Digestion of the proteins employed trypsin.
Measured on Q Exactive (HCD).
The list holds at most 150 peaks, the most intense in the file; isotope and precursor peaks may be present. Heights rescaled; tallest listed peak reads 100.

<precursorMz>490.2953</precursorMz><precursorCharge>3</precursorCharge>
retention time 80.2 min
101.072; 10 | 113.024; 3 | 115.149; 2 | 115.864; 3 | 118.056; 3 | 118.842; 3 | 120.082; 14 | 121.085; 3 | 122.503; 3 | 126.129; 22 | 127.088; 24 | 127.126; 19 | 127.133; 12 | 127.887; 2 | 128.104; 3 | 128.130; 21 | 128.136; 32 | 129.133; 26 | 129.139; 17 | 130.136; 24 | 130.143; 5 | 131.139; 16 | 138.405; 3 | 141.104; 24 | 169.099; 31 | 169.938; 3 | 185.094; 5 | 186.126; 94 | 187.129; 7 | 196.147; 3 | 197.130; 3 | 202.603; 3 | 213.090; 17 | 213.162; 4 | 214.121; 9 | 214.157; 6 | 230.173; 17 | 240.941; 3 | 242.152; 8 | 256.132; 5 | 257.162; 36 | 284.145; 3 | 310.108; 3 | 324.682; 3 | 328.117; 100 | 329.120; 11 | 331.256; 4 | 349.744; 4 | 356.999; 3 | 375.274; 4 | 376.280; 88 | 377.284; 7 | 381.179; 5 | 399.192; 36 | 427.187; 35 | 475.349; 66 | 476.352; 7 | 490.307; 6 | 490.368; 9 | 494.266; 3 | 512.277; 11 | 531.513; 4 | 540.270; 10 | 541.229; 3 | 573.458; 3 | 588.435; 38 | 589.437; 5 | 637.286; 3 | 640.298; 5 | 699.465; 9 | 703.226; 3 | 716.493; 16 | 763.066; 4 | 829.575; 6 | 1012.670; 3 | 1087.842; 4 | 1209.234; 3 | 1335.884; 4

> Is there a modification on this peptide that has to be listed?
Yes: a TMT 6/10/11-plex tag on K11.

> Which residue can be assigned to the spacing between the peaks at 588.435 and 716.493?
The gap amounts to 128.058; the matching residue is glutamine (Q) at residue mass 128.059.

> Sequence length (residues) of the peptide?
Residue count: 11.

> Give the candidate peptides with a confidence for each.
1. NVPDDVLQLVK[+229.1629] | 99%

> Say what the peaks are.
y1+ (376.28), y2+ (475.35), y3+ (588.44), y4+ (716.49), y5+ (829.58), b2+ (214.12), b5+ (541.23), b6+ (640.30), y4-NH3+ (699.47), a2+ (186.13), internal PD-CO (185.09), internal VP (197.13), internal PD (213.09), internal VL (213.16), internal LQ-CO (214.16), internal LQ (242.15), internal PDD (328.12), internal VPDD (427.19), internal PDDVL (540.27), Q immonium (101.07), intact tag (230.17), reporter (126.13), reporter (127.13), reporter (127.13), reporter (128.13), reporter (128.14), reporter (129.13), reporter (129.14), reporter (130.14), reporter (130.14), reporter (131.14), a2+ 13C (187.13), internal PDD 13C (329.12), y1+ 13C (377.28), y2+ 13C (476.35), y3+ 13C (589.44)

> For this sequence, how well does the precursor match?
m/z calculated: 490.2906. Resulting error: +9.6 ppm.

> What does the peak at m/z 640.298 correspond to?
mz=640.298; ion=b6+; description=the first 6 residues (NVPDDV), charge 1+

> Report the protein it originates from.
Dipeptidase 1 (Dpep1, P31428, Mus musculus), residues 247 to 257.

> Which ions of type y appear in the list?
y1, y2, y3, y4 and y5.